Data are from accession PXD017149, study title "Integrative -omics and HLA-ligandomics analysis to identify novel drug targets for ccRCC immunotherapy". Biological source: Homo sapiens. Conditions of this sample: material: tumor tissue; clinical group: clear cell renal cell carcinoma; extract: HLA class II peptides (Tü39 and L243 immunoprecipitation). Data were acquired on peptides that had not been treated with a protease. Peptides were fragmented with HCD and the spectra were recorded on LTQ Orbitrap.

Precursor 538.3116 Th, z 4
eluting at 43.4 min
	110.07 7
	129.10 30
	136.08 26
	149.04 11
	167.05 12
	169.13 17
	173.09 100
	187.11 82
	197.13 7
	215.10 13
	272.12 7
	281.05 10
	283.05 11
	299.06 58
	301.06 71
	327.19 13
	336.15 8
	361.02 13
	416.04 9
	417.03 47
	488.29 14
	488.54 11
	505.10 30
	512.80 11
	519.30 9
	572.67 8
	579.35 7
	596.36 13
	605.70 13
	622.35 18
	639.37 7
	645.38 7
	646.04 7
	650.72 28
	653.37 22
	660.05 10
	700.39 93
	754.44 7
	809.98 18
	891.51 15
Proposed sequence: DVSRFKAIKARFAKPVYPG
Probability correct: 90%
PTMs: none
Theoretical neutral mass: 2149.2160 Da
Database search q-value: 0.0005
Protein match: Peroxisomal multifunctional enzyme type 2 (HSD17B4, P51659)
Protein positions: 552-570
Organism: Homo sapiens
Measured neutral mass: 2149.217 Da
Stretches of unproven order: D1-V2, S3-K14, P18-G19
Peak labels: 136.08 -> imm Y, 173.09 -> y2, 187.11 -> a2, 215.10 -> b2, 336.15 -> y3, 519.30 -> int SRFK, 572.67 -> b15+++, 605.70 -> b16+++, 646.04 -> y17+++, 660.05 -> b17+++, 809.98 -> b14++